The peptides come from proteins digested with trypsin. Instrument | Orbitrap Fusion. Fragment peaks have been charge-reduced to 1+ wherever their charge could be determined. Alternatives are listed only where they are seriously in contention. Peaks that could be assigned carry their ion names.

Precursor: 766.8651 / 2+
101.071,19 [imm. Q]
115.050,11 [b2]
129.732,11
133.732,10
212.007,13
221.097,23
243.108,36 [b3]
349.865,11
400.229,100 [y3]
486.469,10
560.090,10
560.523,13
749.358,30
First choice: GGQASGGNFKNDPQR
Confidence in the match: 60%
Observed mass: 1531.716 Da